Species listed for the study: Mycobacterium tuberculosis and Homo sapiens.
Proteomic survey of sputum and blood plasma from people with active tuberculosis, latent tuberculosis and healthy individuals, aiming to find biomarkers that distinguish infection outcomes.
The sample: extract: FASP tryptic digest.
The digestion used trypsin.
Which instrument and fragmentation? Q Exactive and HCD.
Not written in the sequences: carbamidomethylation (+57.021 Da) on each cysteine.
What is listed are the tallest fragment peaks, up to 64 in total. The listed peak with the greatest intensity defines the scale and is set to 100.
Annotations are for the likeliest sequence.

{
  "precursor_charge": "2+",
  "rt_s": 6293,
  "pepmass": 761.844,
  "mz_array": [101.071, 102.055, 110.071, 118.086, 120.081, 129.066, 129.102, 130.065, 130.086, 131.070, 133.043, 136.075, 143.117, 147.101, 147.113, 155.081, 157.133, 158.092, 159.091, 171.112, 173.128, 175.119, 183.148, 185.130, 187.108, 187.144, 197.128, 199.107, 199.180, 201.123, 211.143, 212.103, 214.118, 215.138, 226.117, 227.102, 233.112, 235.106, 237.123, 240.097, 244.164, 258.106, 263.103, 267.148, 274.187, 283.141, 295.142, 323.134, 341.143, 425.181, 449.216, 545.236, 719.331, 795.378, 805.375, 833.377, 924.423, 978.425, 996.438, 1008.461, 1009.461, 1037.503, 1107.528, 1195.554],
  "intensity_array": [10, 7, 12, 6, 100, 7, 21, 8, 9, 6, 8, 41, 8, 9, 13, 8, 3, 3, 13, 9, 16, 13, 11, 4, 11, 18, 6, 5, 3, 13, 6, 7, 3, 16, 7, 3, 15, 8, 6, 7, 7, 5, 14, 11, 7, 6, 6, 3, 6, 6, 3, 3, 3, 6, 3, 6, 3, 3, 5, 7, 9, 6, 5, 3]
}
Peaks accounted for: 118.086 [y1 +V] | 233.112 [y2 +D] | 258.106 [b2 +EQ] | 719.331 [b7] | 833.377 [b8 +N] | 996.438 [b9 +Y] | 240.097 [b2-H2O] | 341.143 [b3-H2O] | 545.236 [b5-H2O] | 978.425 [b9-H2O] | 102.055 [a1] | 805.375 [a8] | 214.118 [internal GGV] | 425.181 [internal NYF] | 101.071 [immonium Q] | 120.081 [immonium F] | 136.075 [immonium Y]
Assignment: EQTFGGVNYFFDV
Est. probability: 0.90
PTMs: none
Theoretical neutral mass: 1521.6776 Da
Explained intensity: 37%
Bonds covered: 6 of 12
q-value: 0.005
Taxon: Homo sapiens
Observed mass: 1521.673 Da
Peptide ends: one end was not made by the enzyme